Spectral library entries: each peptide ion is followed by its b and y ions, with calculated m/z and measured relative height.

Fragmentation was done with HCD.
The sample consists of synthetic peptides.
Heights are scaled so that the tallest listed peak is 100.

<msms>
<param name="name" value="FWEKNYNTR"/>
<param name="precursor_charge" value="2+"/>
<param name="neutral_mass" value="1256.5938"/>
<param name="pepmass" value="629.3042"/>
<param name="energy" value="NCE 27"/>
<Mz>175.119 276.167 334.155 390.210 398.209 462.730 463.198 553.273 555.770 591.293 667.316 705.336 795.411 868.399 924.453 1083.489 1110.533</Mz>
<I>6 4 56 7 8 22 13 16 58 4 58 5 53 2 100 1 3</I>
<ann>"y1" "y2" "b2" "y3" "y6++" "y7++" "b3" "y4" "y8++" "b4" "y5" "b5" "y6" "b6" "y7" "b8" "y8"</ann>
</msms>

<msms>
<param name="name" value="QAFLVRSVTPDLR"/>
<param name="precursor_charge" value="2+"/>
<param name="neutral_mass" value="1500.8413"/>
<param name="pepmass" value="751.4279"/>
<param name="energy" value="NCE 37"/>
<Mz>175.119 200.103 288.203 347.171 460.255 500.283 601.330 700.399 715.425 787.431 901.525 1002.573 1214.653 1327.737</Mz>
<I>14 5 100 7 2 2 2 1 2 5 1 3 49 1</I>
<ann>"y1" "b2" "y2" "b3" "b4" "y4" "y5" "y6" "b6" "y7" "b8" "b9" "b11" "b12"</ann>
</msms>

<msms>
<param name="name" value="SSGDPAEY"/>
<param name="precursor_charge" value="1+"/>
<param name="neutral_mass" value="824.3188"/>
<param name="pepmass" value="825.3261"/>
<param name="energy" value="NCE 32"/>
<Mz>175.071 182.081 311.124 347.120 382.161 444.173 479.214 515.210 644.252</Mz>
<I>14 7 19 38 11 8 100 55 50</I>
<ann>"b2" "y1" "y2" "b4" "y3" "b5" "y4" "b6" "b7"</ann>
</msms>

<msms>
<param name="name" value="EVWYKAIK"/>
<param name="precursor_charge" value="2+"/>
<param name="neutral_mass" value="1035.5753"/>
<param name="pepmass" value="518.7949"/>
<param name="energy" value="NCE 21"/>
<Mz>147.113 229.118 260.197 331.234 404.739 415.198 454.274 459.329 578.261 622.392 706.356 777.393 808.472 890.477 907.540</Mz>
<I>36 61 7 13 92 10 36 15 3 34 1 5 100 15 1</I>
<ann>"y1" "b2" "y2" "y3" "y6++" "b3" "y7++" "y4" "b4" "y5" "b5" "b6" "y6" "b7" "y7"</ann>
</msms>

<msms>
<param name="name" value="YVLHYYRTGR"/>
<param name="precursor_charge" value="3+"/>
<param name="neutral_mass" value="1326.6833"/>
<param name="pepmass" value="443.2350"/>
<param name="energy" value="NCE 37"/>
<Mz>175.119 232.140 263.139 326.680 333.188 408.212 476.741 489.289 533.283 582.817 652.353 815.416 952.475</Mz>
<I>23 6 13 9 14 48 99 2 100 32 8 15 2</I>
<ann>"y1" "y2" "b2" "y5++" "y3" "y6++" "y7++" "y4" "y8++" "y9++" "y5" "y6" "y7"</ann>
</msms>